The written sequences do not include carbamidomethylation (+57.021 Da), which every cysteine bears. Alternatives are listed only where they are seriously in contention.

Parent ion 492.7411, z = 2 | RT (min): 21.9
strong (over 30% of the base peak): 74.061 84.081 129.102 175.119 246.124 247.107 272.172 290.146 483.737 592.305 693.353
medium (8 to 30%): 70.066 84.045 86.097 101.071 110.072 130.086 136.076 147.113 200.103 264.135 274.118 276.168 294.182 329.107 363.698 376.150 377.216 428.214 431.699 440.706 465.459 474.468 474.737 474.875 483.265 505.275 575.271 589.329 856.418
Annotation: immonium T = 74.061, immonium Q-NH3 = 84.045, a1+ = 101.071, immonium Y = 136.076, y1+ = 175.119, a2+ = 264.135, b2-H2O+ = 274.118, y2+ = 276.168, b3-NH3+ = 376.150, y3+ = 377.216, prec-H2O++ = 483.737, y4+ = 505.275, y5+ = 592.305, y6+ = 693.353, y7+ = 856.418
Rank 1: QYTSQTTR
ID confidence: 99%
Mods: none
Elemental formula: C40H65N13O16
Calculated mass: 983.4672 Da
Precursor mass error: +0.4 ppm
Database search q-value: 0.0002
From protein: Protein virilizer homolog (VIRMA, Q69YN4)
Protein positions: 1217-1224
Protein's organism: Homo sapiens
Measured neutral mass: 983.468 Da
Order taken from the database: none

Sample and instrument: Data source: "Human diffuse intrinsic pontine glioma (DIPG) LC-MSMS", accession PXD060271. Source species: Homo sapiens. Conditions of this sample: material: cells; extract: anti-Flag immunoprecipitation. Digestion was done with trypsin. Note that the data were acquired on Q Exactive HF with HCD fragmentation.